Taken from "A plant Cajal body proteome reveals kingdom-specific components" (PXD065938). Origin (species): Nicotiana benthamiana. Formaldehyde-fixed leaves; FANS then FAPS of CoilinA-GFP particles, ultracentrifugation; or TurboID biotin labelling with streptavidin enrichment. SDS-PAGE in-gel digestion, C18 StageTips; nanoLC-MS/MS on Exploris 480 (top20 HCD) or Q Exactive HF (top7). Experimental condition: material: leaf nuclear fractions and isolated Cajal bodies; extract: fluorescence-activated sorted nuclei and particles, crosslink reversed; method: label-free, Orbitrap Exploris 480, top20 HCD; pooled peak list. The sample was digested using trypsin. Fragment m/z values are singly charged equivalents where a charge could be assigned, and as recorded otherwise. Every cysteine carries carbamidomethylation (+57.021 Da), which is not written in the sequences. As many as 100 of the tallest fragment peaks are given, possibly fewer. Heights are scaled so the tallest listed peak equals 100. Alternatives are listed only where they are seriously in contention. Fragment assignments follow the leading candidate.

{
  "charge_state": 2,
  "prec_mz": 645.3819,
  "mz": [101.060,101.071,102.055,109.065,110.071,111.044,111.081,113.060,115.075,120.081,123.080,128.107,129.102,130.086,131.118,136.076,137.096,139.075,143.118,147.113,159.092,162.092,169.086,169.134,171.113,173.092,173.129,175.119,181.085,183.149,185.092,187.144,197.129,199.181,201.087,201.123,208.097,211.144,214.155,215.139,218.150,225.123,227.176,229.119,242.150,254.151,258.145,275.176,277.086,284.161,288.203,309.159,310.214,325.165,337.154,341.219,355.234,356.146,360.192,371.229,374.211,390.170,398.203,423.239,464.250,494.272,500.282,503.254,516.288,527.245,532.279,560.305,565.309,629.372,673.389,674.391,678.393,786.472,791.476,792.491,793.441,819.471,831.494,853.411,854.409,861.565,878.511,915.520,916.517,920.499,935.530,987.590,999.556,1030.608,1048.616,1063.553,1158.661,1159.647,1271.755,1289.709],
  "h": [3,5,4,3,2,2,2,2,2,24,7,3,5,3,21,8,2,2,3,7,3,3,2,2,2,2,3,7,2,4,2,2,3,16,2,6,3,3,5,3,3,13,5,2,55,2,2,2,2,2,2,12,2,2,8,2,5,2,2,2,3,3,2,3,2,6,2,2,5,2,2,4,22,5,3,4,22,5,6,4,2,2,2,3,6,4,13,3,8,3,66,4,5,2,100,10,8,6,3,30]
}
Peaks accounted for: 175.119 -> y1 +R | 423.239 -> y3 +FT | 494.272 -> y4 +A | 565.309 -> y5 +A | 678.393 -> y6 +I | 791.476 -> y7 +L | 878.511 -> y8 +S | 935.530 -> y9 +G | 1048.616 -> y10 +L | 242.150 -> b2 +LQ | 355.234 -> b3 +L | 1030.608 -> y10-H2O | 1158.661 -> y11-H2O | 1159.647 -> y11-NH3 | 225.123 -> b2-NH3 | 214.155 -> a2 | 143.118 -> int. LG-CO | 171.113 -> int. LG | 173.129 -> int. SL-CO | 199.181 -> int. LI-CO | 201.123 -> int. SL | 227.176 -> int. LI | 258.145 -> int. LGS | 371.229 -> int. LGSL | 101.071 -> imm. Q | 120.081 -> imm. F
Interpretation: LQLGSLIAAFTR (firm, 99%)
Mods: none; Monoisotopic mass: 1288.7503 Da; Bond coverage: 9 of 11; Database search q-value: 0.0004; Observed mass: 1288.749 Da